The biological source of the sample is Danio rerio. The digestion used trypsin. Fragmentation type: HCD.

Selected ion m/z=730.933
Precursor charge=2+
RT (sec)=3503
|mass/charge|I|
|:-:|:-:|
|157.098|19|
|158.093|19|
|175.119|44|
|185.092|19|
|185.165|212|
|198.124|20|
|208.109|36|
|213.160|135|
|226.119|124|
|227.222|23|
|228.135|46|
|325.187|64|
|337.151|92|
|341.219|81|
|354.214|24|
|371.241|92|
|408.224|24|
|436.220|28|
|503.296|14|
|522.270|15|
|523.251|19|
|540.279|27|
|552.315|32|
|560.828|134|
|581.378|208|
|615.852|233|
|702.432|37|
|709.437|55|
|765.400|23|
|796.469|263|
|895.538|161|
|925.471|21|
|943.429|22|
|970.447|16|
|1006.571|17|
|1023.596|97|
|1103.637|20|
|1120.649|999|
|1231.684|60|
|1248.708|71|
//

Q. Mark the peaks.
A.
y(1)-NH3 158.093
y(1) 175.119
a(2) 185.165
int(QP-CO) 198.124
b(2) 213.160
int(QP) 226.119
int(VQ) 228.135
int(VQP) 325.187
b(3) 341.219
y(3)-NH3 354.214
y(3) 371.241
y(9)-H2O++ 503.296
int(PQVSQ) 540.279
y(10)-NH3++ 552.315
y(10)++ 560.828
y(5) 581.378
y(11)-H2O++ 615.852
y(6) 709.437
y(7) 796.469
y(8) 895.538
y(9)-NH3 1006.571
y(9) 1023.596
y(10) 1120.649
y(11)-NH3 1231.684
y(11) 1248.708

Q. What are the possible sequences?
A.
* IVQPQVSQPLPVR (confident, 99%)

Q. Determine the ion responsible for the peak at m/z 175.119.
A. m/z 175.119, ion y(1), the last residue (R), charge 1+.

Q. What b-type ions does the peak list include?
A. b2 and b3.